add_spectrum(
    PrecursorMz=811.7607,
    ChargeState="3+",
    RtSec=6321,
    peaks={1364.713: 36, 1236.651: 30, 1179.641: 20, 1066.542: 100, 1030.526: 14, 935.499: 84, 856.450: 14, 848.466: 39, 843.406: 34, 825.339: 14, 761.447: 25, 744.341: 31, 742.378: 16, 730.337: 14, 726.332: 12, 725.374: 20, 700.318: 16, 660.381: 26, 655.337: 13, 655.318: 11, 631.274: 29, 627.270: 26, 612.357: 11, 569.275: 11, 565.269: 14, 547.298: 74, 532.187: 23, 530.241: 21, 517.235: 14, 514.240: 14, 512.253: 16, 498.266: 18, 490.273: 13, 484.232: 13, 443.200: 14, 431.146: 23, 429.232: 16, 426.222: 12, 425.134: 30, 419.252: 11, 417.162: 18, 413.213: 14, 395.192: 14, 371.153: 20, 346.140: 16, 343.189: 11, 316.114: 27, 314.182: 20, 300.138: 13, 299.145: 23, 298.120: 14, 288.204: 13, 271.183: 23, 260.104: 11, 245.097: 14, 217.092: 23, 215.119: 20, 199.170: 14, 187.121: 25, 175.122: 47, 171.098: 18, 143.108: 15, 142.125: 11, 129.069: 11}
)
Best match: ITDEADVVLIGAGIMSSTLGAMLR
Match confidence: 99%
PTMs: none; Precursor mass error: -2.1 ppm; Cleavages seen: 15 of 23; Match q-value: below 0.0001; Protein match: Malate:quinone oxidoreductase (mqo, O69282); Protein positions: 11-34; Species: Corynebacterium glutamicum; Order not shown by the fragments: I1-A5, D6-V7, G11-A12, A21-M22
Explained peaks:
  175.122 y1
  260.104 int(GAM)
  288.204 y2
  316.114 int(DEA)
  417.162 int(TDEA)
  490.273 y4
  530.241 b5
  547.298 y5
  627.270 b6-H2O
  660.381 y6
  726.332 b7-H2O
  744.341 b7
  761.447 y7
  843.406 b8
  848.466 y8
  935.499 y9
  1066.542 y10
  1179.641 y11
  1236.651 y12
  1364.713 y14

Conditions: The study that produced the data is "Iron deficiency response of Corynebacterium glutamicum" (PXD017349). The sample was sourced from Corynebacterium glutamicum ATCC 13032. Conditions of this sample: strain: ATCC 13032; genotype: wild type; material: cells; medium: glucose minimal medium; time: late exponential phase; treatment: regular iron; dose: 36 µM iron. enzyme=trypsin. Instrument = TripleTOF 6600.